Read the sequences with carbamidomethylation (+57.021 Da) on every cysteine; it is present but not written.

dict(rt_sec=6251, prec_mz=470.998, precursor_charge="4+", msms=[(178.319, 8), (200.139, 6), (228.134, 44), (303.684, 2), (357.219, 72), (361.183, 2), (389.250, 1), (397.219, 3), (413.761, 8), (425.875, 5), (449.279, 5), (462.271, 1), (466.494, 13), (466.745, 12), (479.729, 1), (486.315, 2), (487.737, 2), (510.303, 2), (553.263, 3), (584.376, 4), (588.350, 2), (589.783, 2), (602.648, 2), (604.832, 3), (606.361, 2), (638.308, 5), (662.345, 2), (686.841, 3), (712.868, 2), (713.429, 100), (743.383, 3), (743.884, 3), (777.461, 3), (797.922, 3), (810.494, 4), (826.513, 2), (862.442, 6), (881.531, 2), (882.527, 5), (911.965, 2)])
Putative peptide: ELHILPGFFHDTLGER
Reliability: 90%
Competing matches: ELHLLPGFFHDTLGER (10%)
These differ only by I and L, which have the same mass.
Modifications: none; Bond coverage: 12 of 15; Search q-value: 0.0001; Residues the ladder does not order: E1-H3, F9-H10
Interpreted peaks, taking the likeliest candidate: 466.49 [parent-H2O++++]; 466.75 [parent-NH3++++]; 862.44 [c15++]; 425.88 [y11+++]; 638.31 [y11++]; 686.84 [z12++]; 743.88 [z13++ 13C]; 397.22 [c3]; 777.46 [c7]; 604.83 [c10++]; 743.38 [z13++]; 553.26 [z9++]; 797.92 [c14++]; 712.87 [c12++]; 361.18 [y3]; 589.78 [y10++]; 606.36 [b5]; 510.30 [c4]; 303.68 [b5++]; 588.35 [b5-H2O]; 662.35 [c11++]; 487.74 [y8++]; 479.73 [z8++]

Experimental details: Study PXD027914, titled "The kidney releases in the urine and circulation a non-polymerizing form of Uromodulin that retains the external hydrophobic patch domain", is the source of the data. Recorded for this sample: organism: Homo sapiens; method: Orbitrap Fusion Lumos, trypsin digest, EThcD. Proteins were subjected to digestion with trypsin. MS2 fragmentation method: EThcD.